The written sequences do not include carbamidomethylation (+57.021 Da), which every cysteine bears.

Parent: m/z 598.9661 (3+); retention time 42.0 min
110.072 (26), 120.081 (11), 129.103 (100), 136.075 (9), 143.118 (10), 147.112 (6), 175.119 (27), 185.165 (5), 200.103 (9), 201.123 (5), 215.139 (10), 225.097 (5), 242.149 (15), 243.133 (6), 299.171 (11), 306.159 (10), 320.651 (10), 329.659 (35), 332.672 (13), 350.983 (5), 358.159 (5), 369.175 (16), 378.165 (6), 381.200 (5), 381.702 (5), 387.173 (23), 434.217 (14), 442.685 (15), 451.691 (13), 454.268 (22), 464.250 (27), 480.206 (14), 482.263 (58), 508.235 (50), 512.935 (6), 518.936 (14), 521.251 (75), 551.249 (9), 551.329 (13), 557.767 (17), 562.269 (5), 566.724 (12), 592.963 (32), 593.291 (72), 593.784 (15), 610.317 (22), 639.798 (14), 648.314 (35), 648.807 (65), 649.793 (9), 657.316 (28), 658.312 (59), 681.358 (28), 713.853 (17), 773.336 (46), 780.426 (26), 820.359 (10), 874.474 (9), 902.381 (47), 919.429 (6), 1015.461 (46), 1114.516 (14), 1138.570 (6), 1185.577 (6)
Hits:
1. (-17.03)-QEKIQAVLEDHSQMR: 99%
Modified residues: cyclisation to pyroglutamate on the N-terminus; Theoretical neutral mass: 1793.8730 Da; Mass error: +1.9 ppm; Explained intensity: 79%; Bond coverage: 13 of 14; Stretches of unproven order: Q1-E2
Peak labels:
110.072 26 Imm-H
120.081 11 ?
129.103 100 ?
136.075 9 ?
143.118 10 ?
147.112 6 ?
175.119 27 y1
185.165 5 ?
200.103 9 internal QA
201.123 5 ?
215.139 10 internal LE-CO
225.097 5 internal HS
242.149 15 internal IQ
243.133 6 internal LE
299.171 11 internal QAV
306.159 10 y2
320.651 10 y5-H2O 2+
329.659 35 y5 2+
332.672 13 b6-NH3 2+
350.983 5 ?
358.159 5 internal LED
369.175 16 b3
378.165 6 y6-H2O 2+
381.200 5 ?
381.702 5 ?
387.173 23 y6 2+
434.217 14 y3
442.685 15 y7-H2O 2+
451.691 13 y7 2+
454.268 22 a4
464.250 27 b4-H2O
480.206 14 ?
482.263 58 b4
508.235 50 y8 2+
512.935 6 ?
518.936 14 y13 3+
521.251 75 y4
551.249 9 ?
551.329 13 ?
557.767 17 y9 2+
562.269 5 ?
566.724 12 ?
592.963 32 prec-H2O 3+
593.291 72 y10 2+
593.784 15 ?
610.317 22 b5
639.798 14 ?
648.314 35 y11-H2O 2+
648.807 65 y11-NH3 2+
649.793 9 ?
657.316 28 y11 2+
658.312 59 y5
681.358 28 b6
713.853 17 y12 2+
773.336 46 y6
780.426 26 b7
820.359 10 ?
874.474 9 ?
902.381 47 y7
919.429 6 ?
1015.461 46 y8
1114.516 14 y9
1138.570 6 ?
1185.577 6 y10

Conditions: organism=Homo sapiens. The proteins underwent trypsin digestion. Fragmentation = HCD.